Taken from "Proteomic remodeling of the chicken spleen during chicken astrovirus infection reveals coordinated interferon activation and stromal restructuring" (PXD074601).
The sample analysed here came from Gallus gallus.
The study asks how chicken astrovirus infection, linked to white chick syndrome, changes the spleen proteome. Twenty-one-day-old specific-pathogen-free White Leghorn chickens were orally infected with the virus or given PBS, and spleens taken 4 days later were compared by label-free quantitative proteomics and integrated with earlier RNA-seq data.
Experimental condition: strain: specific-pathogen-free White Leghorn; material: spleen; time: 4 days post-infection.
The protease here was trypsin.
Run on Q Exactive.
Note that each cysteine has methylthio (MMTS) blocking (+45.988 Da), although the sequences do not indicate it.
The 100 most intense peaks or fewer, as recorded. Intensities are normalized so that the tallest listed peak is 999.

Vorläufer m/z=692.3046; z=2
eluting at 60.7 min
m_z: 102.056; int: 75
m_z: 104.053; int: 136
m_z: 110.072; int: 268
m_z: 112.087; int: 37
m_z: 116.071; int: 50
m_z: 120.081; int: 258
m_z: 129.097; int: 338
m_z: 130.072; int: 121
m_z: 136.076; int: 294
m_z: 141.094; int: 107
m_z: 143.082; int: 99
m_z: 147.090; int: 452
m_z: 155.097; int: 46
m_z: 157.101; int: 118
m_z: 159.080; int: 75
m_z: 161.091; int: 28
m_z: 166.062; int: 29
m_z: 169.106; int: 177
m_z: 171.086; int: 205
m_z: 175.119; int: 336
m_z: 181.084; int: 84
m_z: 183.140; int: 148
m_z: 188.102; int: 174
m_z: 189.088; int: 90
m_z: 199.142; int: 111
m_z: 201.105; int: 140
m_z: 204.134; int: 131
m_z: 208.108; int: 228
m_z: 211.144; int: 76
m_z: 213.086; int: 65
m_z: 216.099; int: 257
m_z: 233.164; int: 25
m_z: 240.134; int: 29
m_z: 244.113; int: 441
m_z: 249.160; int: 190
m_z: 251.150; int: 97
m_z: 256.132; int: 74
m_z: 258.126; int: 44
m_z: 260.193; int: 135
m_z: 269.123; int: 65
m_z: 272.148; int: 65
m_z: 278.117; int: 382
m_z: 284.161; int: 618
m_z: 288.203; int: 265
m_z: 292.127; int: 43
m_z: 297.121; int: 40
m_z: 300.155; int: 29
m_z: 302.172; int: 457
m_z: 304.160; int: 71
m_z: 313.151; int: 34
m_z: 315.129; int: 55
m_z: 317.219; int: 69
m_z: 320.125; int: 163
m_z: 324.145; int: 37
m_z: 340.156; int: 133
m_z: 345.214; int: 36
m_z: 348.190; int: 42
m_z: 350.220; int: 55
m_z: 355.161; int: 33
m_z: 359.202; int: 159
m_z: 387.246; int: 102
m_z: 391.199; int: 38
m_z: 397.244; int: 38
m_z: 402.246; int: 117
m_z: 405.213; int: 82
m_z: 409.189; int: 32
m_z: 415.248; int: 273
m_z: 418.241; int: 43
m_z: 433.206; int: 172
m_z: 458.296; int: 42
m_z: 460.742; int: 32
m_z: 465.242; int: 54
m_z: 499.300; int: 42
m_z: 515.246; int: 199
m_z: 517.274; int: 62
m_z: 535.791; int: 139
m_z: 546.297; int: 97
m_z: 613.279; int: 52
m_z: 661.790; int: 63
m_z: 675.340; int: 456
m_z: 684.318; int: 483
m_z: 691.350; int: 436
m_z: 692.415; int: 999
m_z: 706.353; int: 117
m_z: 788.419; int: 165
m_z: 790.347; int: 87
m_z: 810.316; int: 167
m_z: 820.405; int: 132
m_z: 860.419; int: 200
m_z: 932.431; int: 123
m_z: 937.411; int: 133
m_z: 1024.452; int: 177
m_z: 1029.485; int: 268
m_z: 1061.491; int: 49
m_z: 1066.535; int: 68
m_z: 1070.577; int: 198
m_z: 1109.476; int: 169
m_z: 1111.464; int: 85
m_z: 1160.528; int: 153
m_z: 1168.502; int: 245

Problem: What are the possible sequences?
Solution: NTGSSCIGTDLNR
Assignment confidence: confident

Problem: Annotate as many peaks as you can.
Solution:
- 175.119: y1
- 402.246: y3
- 517.274: y4
- 675.340: y6
- 788.419: y7
- 937.411: y8
- 1024.452: y9
- 1111.464: y10
- 1168.502: y11
- 216.099: b2
- 188.102: a2
- 112.087: imm(R-NH3)

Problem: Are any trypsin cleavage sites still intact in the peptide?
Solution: It has none.

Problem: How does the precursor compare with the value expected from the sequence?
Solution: Calc. m/z 692.3032, error +2.0 ppm.